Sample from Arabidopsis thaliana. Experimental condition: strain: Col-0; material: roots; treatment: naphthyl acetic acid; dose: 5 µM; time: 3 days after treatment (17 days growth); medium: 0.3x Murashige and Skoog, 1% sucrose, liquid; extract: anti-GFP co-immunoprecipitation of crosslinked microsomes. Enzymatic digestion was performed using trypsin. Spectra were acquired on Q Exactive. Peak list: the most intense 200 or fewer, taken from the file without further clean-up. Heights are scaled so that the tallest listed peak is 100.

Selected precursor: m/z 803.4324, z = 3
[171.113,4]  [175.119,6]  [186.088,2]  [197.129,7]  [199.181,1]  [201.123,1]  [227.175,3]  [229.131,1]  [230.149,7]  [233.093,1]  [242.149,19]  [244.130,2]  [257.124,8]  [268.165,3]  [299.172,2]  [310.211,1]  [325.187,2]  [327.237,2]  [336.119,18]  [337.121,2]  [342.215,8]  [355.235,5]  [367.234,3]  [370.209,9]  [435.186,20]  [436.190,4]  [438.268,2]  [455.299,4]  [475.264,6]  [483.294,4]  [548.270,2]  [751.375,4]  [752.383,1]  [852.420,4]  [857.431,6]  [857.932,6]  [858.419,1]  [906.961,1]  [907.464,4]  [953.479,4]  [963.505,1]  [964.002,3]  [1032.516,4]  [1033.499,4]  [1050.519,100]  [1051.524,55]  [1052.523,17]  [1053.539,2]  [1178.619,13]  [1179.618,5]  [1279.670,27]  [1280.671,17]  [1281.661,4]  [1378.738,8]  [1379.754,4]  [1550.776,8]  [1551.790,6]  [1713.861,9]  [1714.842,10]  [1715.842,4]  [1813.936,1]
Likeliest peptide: GALGALLVYD[Carbamidomethyl]VTKPTTFENVSR
Confidence in the match: probable
Elemental formula: C108H174N28O34
Calculated monoisotopic mass: 2407.2747 Da
Error: +0.3 ppm
Bonds covered: 16 of 21
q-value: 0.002
Precursor neutral mass: 2407.275 Da
Residues whose order the peaks leave open: G1-L3, F17-E18, N19-S21
Labelled peaks:
* 171.11 = internal-LG
* 175.12 = y1
* 199.18 = internal-LL-CO
* 201.12 = internal-VT
* 227.18 = internal-LL
* 229.13 = y4-H2O++
* 230.15 = internal-TK
* 242.15 = b3
* 299.17 = b4
* 336.12 = internal-YD[Carbamidomethyl]
* 337.12 = internal-YD[Carbamidomethyl] isotope
* 342.22 = a5
* 355.24 = internal-LGAL
* 370.21 = b5
* 435.19 = internal-VYD[Carbamidomethyl]
* 436.19 = internal-VYD[Carbamidomethyl] isotope
* 455.30 = a6
* 475.26 = y4
* 483.29 = b6
* 548.27 = internal-LVYD[Carbamidomethyl]
* 751.38 = y6
* 752.38 = y6 isotope
* 852.42 = y7
* 857.43 = y14++
* 857.93 = y14++ isotope
* 906.96 = y15++
* 953.48 = y8
* 963.51 = y16++
* 1032.52 = y9-H2O
* 1033.50 = y9-NH3
* 1050.52 = y9
* 1051.52 = y9 isotope
* 1052.52 = y9 2nd isotope
* 1178.62 = y10
* 1179.62 = y10 isotope
* 1279.67 = y11
* 1280.67 = y11 isotope
* 1378.74 = y12
* 1550.78 = y13
* 1551.79 = y13 isotope
* 1713.86 = y14